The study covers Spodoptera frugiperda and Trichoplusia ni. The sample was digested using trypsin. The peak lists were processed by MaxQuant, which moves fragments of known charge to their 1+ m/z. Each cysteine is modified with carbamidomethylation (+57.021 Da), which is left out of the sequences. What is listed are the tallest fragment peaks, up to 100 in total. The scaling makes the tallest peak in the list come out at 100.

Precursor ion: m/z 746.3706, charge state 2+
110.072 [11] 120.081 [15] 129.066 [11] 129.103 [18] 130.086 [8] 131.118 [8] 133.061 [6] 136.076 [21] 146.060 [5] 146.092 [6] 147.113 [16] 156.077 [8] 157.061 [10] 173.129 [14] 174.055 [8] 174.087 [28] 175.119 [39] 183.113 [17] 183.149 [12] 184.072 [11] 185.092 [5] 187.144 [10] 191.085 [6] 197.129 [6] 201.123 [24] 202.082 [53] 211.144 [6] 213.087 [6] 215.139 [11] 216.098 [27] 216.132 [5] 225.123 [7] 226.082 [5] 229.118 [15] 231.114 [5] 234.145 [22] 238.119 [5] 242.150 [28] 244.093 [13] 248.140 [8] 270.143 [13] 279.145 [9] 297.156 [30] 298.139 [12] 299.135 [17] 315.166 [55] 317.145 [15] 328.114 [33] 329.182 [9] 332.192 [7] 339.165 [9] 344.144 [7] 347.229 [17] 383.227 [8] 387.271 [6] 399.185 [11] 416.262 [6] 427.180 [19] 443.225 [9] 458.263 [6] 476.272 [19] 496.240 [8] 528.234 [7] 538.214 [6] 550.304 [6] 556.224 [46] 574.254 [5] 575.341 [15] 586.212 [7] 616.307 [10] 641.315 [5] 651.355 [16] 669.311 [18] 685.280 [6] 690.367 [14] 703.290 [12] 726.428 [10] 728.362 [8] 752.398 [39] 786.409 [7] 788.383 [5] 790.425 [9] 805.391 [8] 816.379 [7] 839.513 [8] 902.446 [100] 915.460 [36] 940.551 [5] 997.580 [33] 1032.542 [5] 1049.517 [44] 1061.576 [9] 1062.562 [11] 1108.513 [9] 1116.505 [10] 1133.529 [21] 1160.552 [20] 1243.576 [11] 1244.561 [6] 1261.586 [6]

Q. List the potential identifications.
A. NSLQFPDDVEISK (prob. 99%)

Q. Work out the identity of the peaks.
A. y8+ (902.446); b3+ (315.166); b2+ (202.082); int PDDVE (556.224); y9+ (1049.517); int PDD (328.114); b3-H2O+ (297.156); a2+ (174.087); y2+ (234.145); y10-NH3+ (1160.552); y4+ (476.272); int PDDV (427.180); y1-H2O+ (129.103); int PDDVEI (669.311); y3+ (347.229); y1+ (147.113); imm F (120.081); y5+ (575.341); y6+ (690.367); b3-NH3+ (298.139); b2-H2O+ (184.072); int SLQ (329.182); b4+ (443.225); y1-NH3+ (130.086); y7+ (805.391); int DVE (344.144); y4-H2O+ (458.263); y2-H2O+ (216.132)

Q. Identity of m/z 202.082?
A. Ion: b2+. m/z: 202.082. Corresponds to the first 2 residues (NS), charge 1+.